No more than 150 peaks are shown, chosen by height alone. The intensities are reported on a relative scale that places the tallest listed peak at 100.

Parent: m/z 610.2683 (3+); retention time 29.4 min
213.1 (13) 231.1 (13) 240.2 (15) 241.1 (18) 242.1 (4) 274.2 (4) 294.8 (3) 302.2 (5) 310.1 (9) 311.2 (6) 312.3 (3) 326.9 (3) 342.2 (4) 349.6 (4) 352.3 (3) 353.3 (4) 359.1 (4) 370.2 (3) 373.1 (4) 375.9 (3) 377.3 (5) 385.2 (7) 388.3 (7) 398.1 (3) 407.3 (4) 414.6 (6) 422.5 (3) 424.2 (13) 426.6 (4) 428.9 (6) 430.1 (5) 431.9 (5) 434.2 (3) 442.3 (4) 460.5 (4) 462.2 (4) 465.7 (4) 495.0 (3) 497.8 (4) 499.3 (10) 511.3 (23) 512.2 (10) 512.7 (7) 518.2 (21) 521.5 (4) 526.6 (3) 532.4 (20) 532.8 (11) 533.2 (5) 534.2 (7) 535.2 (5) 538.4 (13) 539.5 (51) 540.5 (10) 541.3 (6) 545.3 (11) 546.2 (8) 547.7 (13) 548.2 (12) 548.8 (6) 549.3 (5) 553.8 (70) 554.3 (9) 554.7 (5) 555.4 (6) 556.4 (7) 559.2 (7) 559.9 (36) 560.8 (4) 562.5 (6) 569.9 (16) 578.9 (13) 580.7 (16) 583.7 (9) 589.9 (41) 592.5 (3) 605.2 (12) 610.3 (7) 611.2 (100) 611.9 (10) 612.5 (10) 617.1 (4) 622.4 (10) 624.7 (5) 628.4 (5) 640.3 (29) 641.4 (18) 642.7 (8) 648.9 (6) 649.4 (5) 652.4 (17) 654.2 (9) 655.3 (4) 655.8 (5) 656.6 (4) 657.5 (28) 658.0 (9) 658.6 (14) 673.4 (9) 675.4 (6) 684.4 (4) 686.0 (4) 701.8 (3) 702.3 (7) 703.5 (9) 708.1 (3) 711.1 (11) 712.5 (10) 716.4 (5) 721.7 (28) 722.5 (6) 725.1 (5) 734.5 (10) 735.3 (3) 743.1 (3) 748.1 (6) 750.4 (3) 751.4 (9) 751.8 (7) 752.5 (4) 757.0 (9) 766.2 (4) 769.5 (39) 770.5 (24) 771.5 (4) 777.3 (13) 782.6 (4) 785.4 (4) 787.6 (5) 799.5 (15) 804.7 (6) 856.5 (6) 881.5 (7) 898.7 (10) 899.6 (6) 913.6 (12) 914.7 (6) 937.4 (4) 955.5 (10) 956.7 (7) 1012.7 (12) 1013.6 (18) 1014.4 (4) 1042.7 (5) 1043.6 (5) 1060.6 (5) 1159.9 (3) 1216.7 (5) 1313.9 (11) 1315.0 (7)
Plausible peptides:
* EEEKPGFGGEEESNYK (prob. 0.99)
Calculated monoisotopic mass: 1827.7799 Da | Bonds covered: 9 of 15 | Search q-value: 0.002 | Observed mass: 1827.783 Da
Fragment annotation: 310.1 [y2], 424.2 [y3], 511.3 [y4], 640.3 [y5], 769.5 [y6], 955.5 [y8], 580.7 [y10 2+], 657.5 [y12 2+], 721.7 [y13 2+], 388.3 [b3], 1060.6 [b10], 703.5 [b13 2+], 622.4 [y5-H2O], 241.1 [b2-H2O], 499.3 [b4-NH3], 652.4 [b6-H2O], 231.1 [a2], 751.4 [y6-H2O or b14-H2O 2+], 512.2 [y4 isotope], 770.5 [y6 isotope], 956.7 [y8 isotope]

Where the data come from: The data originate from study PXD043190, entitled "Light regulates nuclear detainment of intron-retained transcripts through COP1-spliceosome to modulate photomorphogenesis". The sample comes from Arabidopsis thaliana. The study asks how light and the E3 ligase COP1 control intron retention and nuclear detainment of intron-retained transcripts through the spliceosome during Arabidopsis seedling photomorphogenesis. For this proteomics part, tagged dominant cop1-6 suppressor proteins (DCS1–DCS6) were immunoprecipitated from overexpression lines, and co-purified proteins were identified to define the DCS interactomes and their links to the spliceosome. Sample conditions: genotype: DCS4 overexpression (Flag tag); treatment: immunoprecipitation bait DCS4 (Flag tag). Protease used: trypsin. Fragmentation by HCD; spectra measured on Orbitrap Fusion. Low-resolution MS/MS; allow 0.5 m/z on fragment masses.